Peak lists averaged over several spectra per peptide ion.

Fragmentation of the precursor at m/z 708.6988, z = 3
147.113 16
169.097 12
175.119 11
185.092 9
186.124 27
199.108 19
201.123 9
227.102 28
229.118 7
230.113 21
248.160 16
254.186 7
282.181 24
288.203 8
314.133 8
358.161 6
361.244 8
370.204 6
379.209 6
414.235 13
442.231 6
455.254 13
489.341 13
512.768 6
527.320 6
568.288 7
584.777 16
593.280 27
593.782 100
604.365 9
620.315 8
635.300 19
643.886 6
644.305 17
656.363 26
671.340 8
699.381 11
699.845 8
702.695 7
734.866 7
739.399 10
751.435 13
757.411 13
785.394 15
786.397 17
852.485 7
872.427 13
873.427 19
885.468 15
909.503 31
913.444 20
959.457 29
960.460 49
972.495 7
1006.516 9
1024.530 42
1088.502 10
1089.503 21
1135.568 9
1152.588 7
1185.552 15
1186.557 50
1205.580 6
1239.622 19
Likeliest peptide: (cam)-LKDLETQSQDGTFDKLTK (65%); else LK(cam)DLETQSQDGTFDKLTK (35%)
The fragments leave the site open.
Taxon: Escherichia coli
Peaks accounted for for the leading candidate: 147.113 [y1], 199.108 [b3-NH3(2+)], 201.123 [internal DL-CO], 229.118 [internal DL], 230.113 [internal TQ], 248.160 [y2], 282.181 [b2-NH3], 358.161 [internal DLE], 361.244 [y3], 370.204 [b6-H2O(2+)], 379.209 [b6(2+)], 414.235 [b3], 455.254 [y8(2+)], 489.341 [y4], 512.768 [y9(2+)], 527.320 [b4], 568.288 [y10-NH3(2+)], 604.365 [y5], 620.315 [y11(2+)], 656.363 [b5], 702.695 [precursor-H2O(3+)], 734.866 [y13(2+)], 739.399 [b6-H2O], 751.435 [y6], 757.411 [b6], 852.485 [y7], 873.427 [b15-H2O(2+)], 885.468 [b7], 909.503 [y8], 913.444 [y16(2+)], 972.495 [b8], 1006.516 [y9-H2O], 1024.530 [y9], 1135.568 [y10-NH3], 1152.588 [y10], 1239.622 [y11]

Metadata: Taxon: Escherichia coli. How were the ions fragmented? By HCD.